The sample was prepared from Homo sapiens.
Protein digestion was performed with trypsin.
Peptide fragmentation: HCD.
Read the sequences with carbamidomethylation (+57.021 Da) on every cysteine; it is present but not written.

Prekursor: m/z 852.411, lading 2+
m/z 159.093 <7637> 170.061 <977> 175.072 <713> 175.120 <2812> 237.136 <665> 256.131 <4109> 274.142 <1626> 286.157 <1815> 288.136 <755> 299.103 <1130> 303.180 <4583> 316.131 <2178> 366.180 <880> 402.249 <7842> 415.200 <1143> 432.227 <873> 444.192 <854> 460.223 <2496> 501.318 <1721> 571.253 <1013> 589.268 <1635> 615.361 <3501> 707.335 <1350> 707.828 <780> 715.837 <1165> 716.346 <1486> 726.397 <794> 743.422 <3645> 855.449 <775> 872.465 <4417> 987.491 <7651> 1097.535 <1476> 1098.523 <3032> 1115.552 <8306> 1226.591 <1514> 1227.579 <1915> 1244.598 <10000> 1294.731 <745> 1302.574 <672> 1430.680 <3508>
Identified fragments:
159.093 W immonium
175.072 b2
175.120 y1
256.131 b3-H2O
274.142 b3
286.157 y2-NH3
288.136 int(WE-CO)
303.180 y2
316.131 int(WE)
402.249 y3
415.200 int(VWE)
432.227 a4
444.192 int(WEQ)
460.223 b4
501.318 y4
571.253 b5-H2O
589.268 b5
615.361 y5
707.335 y11-NH3++
715.837 y11++
716.346 y11++ 13C
726.397 y6-NH3
743.422 y6
872.465 y7
987.491 y8
1097.535 y9-H2O
1098.523 y9-NH3
1115.552 y9
1226.591 y10-H2O
1227.579 y10-NH3
1244.598 y10
1302.574 b11
1430.680 y11
Suggested sequence: SSVWEQDQ[Deamidated]QNVVQR
How sure: 95%
Formula: C71H110N22O27
Monoisotopic mass: 1702.7911 Da
Explained intensity: 94%
Species: Homo sapiens
Measured neutral mass: 1702.807 Da
Residues whose order the peaks leave open: none